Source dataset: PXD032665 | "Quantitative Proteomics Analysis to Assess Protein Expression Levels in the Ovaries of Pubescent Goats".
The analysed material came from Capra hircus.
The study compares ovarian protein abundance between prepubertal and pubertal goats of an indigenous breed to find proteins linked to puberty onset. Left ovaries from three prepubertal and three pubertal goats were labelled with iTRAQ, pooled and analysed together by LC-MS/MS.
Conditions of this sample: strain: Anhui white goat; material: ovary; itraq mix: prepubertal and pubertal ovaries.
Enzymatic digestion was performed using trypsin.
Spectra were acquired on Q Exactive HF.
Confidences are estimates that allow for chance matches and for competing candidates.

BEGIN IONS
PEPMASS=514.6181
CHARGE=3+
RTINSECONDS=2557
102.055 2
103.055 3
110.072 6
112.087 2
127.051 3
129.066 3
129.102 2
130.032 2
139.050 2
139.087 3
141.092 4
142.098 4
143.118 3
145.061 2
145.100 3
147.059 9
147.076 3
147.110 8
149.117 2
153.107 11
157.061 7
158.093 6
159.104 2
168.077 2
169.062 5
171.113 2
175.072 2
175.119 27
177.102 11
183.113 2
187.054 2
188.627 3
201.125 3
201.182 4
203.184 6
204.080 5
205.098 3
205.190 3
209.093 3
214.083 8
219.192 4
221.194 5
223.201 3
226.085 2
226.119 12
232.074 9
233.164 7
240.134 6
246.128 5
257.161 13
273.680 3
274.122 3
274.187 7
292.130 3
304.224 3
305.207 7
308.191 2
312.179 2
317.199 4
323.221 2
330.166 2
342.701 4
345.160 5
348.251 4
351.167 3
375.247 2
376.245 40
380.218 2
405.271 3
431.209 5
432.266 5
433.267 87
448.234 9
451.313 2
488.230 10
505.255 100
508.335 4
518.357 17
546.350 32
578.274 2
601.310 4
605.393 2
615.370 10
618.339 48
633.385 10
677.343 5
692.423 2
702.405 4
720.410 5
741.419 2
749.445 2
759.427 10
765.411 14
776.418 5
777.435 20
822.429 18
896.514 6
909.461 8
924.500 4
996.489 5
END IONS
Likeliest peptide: [iTRAQ8plex]-AGLSSGFIGC[Propionamide]VR
Probability correct: 0.90
Mods: an iTRAQ 8-plex tag on the N-terminus and propionamide on C10
Mass error: -0.9 ppm
Matched intensity: 75%
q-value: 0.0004
Precursor neutral mass: 1540.832 Da
Residues the ladder does not order: none
Peak identities:
y(4): 505.255
b(2): 433.267
y(5): 618.339
b(1): 376.245
b(3): 546.350
y(1): 175.119
b(6): 777.435
y(7): 822.429
a(3): 518.357
y(6): 765.411
y(2)-NH3: 257.161
internal GF-CO: 177.102
b(4)-H2O: 615.370
y(4)-NH3: 488.230
b(6)-H2O: 759.427
b(4): 633.385
internal GC[Propionamide]: 232.074
y(3): 448.234
y(8): 909.461
internal SS-H2O: 157.061
y(2): 274.187
a(7): 896.514
y(1)-NH3: 158.093
internal GC[Propionamide]-CO: 204.080
b(5): 720.410
y(9): 996.489
internal IGC[Propionamide]: 345.160
internal C[Propionamide]V-CO: 246.128
y(3)-NH3: 431.209
b(7): 924.500
y(5)-NH3: 601.310
b(5)-H2O: 702.405
a(1): 348.251
internal SS-CO: 147.076
internal GL-CO: 143.118
internal LS: 201.125
internal C[Propionamide]V: 274.122
internal GF: 205.098
a(2): 405.271
internal SG-H2O: 127.051
internal SGF: 292.130
imm R-NH3: 112.087
a(6): 749.445
a(4): 605.393
internal GL: 171.113
internal SS: 175.072
a(5): 692.423
internal SG: 145.061
internal LS-H2O: 183.113